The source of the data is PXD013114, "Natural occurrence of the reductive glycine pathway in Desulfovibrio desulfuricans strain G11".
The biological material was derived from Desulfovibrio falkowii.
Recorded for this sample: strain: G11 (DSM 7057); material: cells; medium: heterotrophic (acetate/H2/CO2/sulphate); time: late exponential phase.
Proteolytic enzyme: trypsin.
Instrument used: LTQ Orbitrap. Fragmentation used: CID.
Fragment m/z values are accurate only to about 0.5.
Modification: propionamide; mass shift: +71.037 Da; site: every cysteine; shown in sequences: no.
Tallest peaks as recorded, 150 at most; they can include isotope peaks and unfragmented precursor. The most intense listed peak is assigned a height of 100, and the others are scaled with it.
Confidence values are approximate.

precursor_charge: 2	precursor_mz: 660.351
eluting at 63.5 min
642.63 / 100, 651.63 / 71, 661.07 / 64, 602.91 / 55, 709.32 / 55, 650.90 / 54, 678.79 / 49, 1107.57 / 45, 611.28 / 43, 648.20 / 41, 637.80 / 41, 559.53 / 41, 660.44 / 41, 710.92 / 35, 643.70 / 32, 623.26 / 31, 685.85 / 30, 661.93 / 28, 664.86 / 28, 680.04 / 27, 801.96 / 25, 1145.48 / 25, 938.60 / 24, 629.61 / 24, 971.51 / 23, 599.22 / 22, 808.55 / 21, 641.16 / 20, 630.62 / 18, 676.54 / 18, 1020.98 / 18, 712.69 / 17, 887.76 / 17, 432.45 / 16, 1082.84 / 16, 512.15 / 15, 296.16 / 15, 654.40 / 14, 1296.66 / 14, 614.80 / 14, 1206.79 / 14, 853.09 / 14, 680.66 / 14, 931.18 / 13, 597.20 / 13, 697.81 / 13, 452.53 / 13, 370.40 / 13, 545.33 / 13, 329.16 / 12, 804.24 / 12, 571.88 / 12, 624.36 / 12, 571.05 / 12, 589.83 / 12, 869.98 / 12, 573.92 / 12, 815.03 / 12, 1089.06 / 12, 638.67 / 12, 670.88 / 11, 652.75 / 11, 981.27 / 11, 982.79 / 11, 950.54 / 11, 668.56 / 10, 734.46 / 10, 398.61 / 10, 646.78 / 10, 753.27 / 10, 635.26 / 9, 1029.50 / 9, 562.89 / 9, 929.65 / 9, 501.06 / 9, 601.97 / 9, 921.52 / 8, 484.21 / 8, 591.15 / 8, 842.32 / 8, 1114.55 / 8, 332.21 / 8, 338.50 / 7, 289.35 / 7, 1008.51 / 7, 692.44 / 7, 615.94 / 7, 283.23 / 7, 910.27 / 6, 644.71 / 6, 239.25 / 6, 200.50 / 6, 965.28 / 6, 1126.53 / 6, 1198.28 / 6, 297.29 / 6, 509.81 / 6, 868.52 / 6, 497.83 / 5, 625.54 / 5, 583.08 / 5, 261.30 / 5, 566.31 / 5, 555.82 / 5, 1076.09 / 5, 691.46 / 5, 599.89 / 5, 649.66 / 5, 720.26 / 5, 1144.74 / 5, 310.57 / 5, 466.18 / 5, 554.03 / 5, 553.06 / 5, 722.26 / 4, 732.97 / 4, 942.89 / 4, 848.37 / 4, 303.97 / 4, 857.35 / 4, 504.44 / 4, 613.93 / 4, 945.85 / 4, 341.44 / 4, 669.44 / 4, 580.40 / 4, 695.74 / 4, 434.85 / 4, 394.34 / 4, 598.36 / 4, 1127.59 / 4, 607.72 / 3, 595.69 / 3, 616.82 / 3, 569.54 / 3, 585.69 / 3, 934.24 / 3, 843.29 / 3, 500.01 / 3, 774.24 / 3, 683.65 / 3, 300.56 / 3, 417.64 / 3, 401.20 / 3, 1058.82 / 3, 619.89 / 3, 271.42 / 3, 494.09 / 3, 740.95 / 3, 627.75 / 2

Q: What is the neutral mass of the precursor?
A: Using (m/z − 1.00728) × 2, the mass is 1318.687 Da.

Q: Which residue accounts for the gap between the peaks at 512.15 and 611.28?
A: For a gap of 99.13, the match is valine (V), with residue mass 99.07.

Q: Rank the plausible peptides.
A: LVGELVENQYR
Estimated probability: 0.99

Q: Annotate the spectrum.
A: 651.63: p-H2O²⁺; 709.32: y5; 1107.57: y9; 611.28: b6; 1145.48: b10; 808.55: y6; 512.15: b5; 921.52: y7; 466.18: y3; 580.40: y4

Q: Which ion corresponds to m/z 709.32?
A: The peak at m/z 709.32 is assigned to y5, which represents the last 5 residues (ENQYR), charge 1+.

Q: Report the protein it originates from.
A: DNA-directed RNA polymerase subunit beta (rpoB, A0ABQ0E627), residues 457 to 467.